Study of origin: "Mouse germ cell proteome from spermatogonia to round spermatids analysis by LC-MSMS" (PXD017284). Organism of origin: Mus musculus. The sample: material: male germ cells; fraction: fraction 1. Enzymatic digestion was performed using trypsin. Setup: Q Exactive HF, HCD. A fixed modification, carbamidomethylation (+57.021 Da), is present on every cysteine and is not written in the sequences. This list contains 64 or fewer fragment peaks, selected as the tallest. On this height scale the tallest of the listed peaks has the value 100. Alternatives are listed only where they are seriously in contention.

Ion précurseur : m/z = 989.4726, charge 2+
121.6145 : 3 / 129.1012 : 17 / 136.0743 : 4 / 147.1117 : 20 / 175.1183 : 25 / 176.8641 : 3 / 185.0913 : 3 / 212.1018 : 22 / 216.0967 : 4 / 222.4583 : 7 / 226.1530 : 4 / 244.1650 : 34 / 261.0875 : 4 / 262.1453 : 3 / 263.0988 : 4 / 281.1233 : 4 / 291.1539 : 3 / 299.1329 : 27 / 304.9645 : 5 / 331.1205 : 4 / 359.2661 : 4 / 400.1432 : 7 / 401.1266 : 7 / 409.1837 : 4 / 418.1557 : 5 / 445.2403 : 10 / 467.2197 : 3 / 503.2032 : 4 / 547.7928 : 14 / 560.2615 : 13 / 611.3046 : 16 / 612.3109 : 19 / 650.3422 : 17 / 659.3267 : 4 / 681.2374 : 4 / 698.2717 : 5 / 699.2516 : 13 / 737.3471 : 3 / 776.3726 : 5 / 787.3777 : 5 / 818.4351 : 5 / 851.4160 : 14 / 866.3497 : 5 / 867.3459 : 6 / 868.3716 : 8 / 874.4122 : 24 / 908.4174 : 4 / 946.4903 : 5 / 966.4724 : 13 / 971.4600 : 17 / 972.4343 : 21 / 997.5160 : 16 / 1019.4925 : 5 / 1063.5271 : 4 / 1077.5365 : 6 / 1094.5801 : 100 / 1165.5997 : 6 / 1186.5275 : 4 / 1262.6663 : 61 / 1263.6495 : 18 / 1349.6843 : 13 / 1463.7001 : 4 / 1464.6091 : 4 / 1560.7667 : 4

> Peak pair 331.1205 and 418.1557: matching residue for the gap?
The observed gap, 87.0352, agrees with the residue mass of serine (S), 87.0320.

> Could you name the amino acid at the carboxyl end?
K, lysine.

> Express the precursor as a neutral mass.
1976.931 Da; that is (m/z − 1.00728) times 2.

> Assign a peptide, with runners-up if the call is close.
QSDSPNSPAPPLQVDSNPK (high, 99%)

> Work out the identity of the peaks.
129.1012: y(1)-H2O, 147.1117: y(1), 185.0913: internal SP, 212.1018: internal PN, 216.0967: b(2), 226.1530: y(2)-H2O, 244.1650: y(2), 281.1233: internal SPN-H2O, 299.1329: internal SPN, 331.1205: b(3), 400.1432: b(4)-H2O, 401.1266: b(4)-NH3, 418.1557: b(4), 445.2403: y(4), 467.2197: internal PNSPA, 547.7928: y(10)²⁺, 560.2615: y(5), 650.3422: internal PPLQVD, 659.3267: y(6), 698.2717: b(7)-H2O, 699.2516: b(7)-NH3, 787.3777: y(7), 866.3497: b(9)-H2O, 867.3459: b(9)-NH3, 997.5160: y(9), 1077.5365: y(10)-NH3, 1094.5801: y(10), 1165.5997: y(11), 1262.6663: y(12), 1349.6843: y(13), 1560.7667: y(15)

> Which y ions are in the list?
y1, y2, y4, y5, y6, y7, y9, y10, y11, y12, y13 and y15.

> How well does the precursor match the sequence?
-6.7 ppm, based on a calculated m/z of 989.4793.

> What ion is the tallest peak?
Assignment for m/z 1094.5801: y(10), i.e. the last 10 residues (PPLQVDSNPK), charge 1+.

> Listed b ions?
b2, b3 and b4.